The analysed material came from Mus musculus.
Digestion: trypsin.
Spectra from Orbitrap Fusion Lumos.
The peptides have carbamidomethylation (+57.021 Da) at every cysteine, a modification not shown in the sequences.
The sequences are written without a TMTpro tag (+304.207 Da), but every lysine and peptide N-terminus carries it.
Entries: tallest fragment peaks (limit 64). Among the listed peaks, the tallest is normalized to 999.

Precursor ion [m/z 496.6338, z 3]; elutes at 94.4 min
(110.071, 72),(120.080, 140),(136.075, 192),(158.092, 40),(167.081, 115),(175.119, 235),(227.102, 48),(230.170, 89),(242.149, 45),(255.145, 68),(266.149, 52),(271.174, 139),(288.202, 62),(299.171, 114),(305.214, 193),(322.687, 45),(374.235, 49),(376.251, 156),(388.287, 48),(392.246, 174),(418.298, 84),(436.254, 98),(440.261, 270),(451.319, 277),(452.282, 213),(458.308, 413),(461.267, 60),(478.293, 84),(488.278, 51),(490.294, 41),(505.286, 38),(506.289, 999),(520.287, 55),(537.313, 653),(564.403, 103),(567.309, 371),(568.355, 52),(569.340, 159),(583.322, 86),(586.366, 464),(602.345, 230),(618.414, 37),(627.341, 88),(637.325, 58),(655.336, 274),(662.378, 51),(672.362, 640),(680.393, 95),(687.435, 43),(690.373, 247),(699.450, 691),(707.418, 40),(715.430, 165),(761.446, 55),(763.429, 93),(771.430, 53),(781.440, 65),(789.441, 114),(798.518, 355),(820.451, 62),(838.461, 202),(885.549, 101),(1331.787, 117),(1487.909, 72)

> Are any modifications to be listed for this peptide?
None.

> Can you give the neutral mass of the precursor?
Taking the proton mass 1.00728 off the m/z and then multiplying by 3 gives 1486.880 Da.

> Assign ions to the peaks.
175.119 is y1, 288.202 is y2, 458.308 is y4, 586.366 is y5, 699.450 is y6, 798.518 is y7, 885.549 is y8, 392.246 is b1, 506.289 is b2, 690.373 is b4, 789.441 is b5, 158.092 is y1-NH3, 271.174 is y2-NH3, 569.340 is y5-NH3, 488.278 is b2-H2O, 672.362 is b4-H2O, 771.430 is b5-H2O, 478.293 is a2, 662.378 is a4, 761.446 is a5, 242.149 is int. LQ, 299.171 is int. LQG, 305.214 is intact tag

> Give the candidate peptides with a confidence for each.
SNPSVLQGLLR
Estimated confidence: confident